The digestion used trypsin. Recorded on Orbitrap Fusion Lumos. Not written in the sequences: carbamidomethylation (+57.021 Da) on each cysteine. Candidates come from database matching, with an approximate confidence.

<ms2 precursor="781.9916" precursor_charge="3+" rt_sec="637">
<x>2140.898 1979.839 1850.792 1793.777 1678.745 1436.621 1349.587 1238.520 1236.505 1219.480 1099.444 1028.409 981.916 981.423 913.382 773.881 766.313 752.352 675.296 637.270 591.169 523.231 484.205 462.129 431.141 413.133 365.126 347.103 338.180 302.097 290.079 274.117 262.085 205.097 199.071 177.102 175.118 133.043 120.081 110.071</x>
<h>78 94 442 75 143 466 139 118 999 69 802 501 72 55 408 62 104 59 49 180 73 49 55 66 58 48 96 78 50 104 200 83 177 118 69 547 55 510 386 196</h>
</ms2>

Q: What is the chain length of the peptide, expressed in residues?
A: 20 residues in total.

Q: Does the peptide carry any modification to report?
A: No, nothing to report.

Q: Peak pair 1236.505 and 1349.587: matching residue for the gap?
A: Subtraction gives 113.082, which matches the residue mass of leucine or isoleucine (L/I) (113.084).

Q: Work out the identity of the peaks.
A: 175.12 (y1), 523.23 (y4), 637.27 (y5), 766.31 (y6), 913.38 (y7), 1028.41 (y8), 1099.44 (y9), 1236.51 (y10), 1349.59 (y11), 675.30 (y11(2+)), 1436.62 (y12), 1678.75 (y14), 1793.78 (y15), 1850.79 (y16), 1979.84 (y17), 205.10 (b2), 365.13 (b3), 1219.48 (y10-17), 981.42 (y17-18(2+)), 981.92 (y17-17(2+)), 177.10 (a2), 262.09 (int(TC)), 290.08 (int(CE)), 302.10 (int(EGD)), 338.18 (int(SIH)), 347.10 (int(CEG)), 431.14 (int(EGDE)), 462.13 (int(CEGD)), 110.07 (imm(H)), 120.08 (imm(F)), 133.04 (imm(C(cam)))

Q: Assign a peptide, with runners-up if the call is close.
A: {"GFCEGDEISIHADFENTCSR": "99%"}

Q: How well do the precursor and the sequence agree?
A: We calculate m/z 781.9917, so the error is -0.1 ppm.

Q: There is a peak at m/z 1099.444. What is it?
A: It is y9 at m/z 1099.444: the last 9 residues (ADFENTCSR), charge 1+.